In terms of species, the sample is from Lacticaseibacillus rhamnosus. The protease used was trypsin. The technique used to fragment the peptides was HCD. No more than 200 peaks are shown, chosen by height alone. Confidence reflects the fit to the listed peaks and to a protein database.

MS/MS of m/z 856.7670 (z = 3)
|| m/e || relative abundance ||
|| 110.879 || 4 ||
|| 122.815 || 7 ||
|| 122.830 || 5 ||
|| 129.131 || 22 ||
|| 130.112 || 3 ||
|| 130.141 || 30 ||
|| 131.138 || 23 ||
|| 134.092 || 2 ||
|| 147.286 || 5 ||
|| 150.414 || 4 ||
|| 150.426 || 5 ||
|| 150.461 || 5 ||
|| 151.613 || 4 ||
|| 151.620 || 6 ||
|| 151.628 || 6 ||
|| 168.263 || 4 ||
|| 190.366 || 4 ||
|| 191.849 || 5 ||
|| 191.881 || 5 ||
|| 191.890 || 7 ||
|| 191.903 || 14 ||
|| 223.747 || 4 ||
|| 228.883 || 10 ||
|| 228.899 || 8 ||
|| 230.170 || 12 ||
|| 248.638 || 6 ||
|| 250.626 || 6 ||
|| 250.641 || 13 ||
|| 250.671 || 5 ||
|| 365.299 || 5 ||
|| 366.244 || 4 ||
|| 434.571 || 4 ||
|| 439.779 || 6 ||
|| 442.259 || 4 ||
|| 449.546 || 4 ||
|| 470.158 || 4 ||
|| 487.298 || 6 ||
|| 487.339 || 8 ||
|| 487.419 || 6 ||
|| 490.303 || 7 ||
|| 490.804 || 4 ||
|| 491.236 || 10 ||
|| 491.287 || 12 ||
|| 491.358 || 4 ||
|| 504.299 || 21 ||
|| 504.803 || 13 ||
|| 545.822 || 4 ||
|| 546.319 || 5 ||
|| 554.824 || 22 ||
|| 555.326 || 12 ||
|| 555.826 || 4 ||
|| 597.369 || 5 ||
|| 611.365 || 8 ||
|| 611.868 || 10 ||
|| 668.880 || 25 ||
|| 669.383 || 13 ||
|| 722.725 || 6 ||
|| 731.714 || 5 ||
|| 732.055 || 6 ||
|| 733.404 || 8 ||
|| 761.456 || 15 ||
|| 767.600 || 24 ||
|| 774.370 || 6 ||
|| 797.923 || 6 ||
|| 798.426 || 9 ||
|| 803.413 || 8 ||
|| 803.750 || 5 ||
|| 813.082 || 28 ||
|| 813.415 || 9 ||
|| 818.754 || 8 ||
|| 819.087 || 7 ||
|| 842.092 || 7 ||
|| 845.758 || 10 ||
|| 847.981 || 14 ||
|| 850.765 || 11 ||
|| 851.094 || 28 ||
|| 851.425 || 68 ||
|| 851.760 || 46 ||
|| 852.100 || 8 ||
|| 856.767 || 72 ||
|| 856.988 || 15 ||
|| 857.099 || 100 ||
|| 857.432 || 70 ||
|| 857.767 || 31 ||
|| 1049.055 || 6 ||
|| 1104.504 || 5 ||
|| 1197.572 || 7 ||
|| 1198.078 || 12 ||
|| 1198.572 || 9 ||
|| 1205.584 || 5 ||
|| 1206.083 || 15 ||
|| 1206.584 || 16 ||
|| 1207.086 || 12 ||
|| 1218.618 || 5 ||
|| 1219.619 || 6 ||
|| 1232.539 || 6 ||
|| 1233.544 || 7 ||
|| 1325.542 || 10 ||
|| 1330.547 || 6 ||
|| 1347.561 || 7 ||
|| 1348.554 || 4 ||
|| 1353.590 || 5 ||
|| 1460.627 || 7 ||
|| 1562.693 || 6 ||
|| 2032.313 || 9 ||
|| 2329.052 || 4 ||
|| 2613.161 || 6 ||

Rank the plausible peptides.
[+229.1629]-K[+229.1629]SGFETIDEEAERLENEN
Conf.: secure
Next best: -

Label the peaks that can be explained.
129.131 → reporter ion
130.141 → reporter ion
131.138 → reporter ion
230.170 → whole tag
366.244 → b_3++
439.779 → b_4++
504.299 → b_5++
504.803 → b_5++ iso1
545.822 → b_6-H2O++
546.319 → b_6-H2O++ iso1
554.824 → b_6++
555.326 → b_6++ iso1
555.826 → b_6++ iso2
611.365 → b_7++
611.868 → b_7++ iso1
668.880 → b_8++
669.383 → b_8++ iso1
733.404 → b_9++
774.370 → y_6
797.923 → b_10++
798.426 → b_10++ iso1
850.765 → parent-H2O+++
851.094 → parent-NH3+++
851.425 → parent-NH3+++ iso1
851.760 → parent-NH3+++ iso2
852.100 → parent-NH3+++ iso3
856.767 → parent+++
857.099 → parent+++ iso1
857.432 → parent+++ iso2
857.767 → parent+++ iso3
1218.618 → b_17++
1232.539 → y_10
1233.544 → y_10 iso1
1330.547 → y_11-NH3
1347.561 → y_11
1348.554 → y_11 iso1